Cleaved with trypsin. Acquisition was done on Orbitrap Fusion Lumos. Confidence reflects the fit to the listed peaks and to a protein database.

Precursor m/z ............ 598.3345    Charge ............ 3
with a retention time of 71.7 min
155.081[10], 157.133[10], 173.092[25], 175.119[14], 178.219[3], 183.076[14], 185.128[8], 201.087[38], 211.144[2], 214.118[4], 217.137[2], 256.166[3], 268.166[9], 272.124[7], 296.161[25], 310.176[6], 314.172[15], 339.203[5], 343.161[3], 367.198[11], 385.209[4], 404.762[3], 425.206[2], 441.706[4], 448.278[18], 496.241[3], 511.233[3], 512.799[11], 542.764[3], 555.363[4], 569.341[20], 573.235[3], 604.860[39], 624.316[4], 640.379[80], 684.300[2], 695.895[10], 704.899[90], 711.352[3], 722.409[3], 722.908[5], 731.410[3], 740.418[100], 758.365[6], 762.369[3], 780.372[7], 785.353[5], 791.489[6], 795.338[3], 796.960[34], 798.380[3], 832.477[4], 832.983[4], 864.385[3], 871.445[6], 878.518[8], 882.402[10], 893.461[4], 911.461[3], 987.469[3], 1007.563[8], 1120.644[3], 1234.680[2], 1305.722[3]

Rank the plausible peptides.
* EALAEAALESPRPALVR, probability 99%

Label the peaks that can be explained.
157.133 int AL-CO; 173.092 a2; 175.119 y1; 183.076 b2-H2O; 185.128 int AL; 201.087 b2; 256.166 int ALA; 272.124 int AEA; 296.161 b3-H2O; 314.172 b3; 343.161 int AEAA; 367.198 b4-H2O; 385.209 b4; 404.762 y7++; 448.278 y8++; 496.241 b5-H2O; 512.799 y9++; 555.363 y5; 569.341 y10++; 604.860 y11++; 640.379 y12++; 695.895 y13-H2O++; 704.899 y13++; 731.410 y14-H2O++; 740.418 y14++; 791.489 y7-NH3; 796.960 y15++; 832.477 y16++; 832.983 y16++ isotope; 878.518 y8-NH3; 1007.563 y9-NH3; 1120.644 y10-NH3